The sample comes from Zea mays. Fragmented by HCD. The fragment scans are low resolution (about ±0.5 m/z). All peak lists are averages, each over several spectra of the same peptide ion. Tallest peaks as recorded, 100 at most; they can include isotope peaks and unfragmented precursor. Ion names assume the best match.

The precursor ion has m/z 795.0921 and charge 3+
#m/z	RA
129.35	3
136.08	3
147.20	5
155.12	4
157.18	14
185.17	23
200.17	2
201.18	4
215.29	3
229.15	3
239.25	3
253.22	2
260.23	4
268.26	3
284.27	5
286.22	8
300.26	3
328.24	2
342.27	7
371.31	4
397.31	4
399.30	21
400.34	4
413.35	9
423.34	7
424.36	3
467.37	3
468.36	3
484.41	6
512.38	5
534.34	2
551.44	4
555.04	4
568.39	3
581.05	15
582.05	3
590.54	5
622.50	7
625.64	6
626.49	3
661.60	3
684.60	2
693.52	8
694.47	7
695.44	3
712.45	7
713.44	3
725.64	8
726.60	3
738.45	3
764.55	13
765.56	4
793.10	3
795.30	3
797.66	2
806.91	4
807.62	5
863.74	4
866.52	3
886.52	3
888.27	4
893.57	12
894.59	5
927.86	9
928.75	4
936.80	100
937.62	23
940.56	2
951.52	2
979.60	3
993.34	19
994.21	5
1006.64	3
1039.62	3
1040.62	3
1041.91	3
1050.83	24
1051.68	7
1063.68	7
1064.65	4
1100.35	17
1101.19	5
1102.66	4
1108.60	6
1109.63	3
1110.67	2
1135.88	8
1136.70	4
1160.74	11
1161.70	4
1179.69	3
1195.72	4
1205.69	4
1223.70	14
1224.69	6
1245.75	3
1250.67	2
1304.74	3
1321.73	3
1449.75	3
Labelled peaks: [(136.08, "immonium Y"), (147.20, "y1"), (157.18, "a2"), (185.17, "b2"), (260.23, "y2"), (284.27, "b3"), (399.30, "b4"), (400.34, "b4 iso1"), (423.34, "y3"), (424.36, "y3 iso1"), (512.38, "b5"), (534.34, "y4-17"), (551.44, "y4"), (581.05, "y11^2+"), (622.50, "y5"), (693.52, "y6"), (764.55, "y7"), (765.56, "y7 iso1"), (893.57, "y8"), (894.59, "y8 iso1"), (927.86, "y18-18^2+"), (936.80, "y18^2+"), (993.34, "y19^2+"), (1006.64, "y9"), (1050.83, "y20^2+"), (1063.68, "y10"), (1064.65, "y10 iso1"), (1100.35, "y21^2+"), (1160.74, "y11"), (1161.70, "y11 iso1"), (1205.69, "b12-18"), (1223.70, "b12"), (1224.69, "b12 iso1"), (1304.74, "y13")]
Top hit: LAVDIPGRQEGSPGLEAAAQYIK
Match confidence: 0.99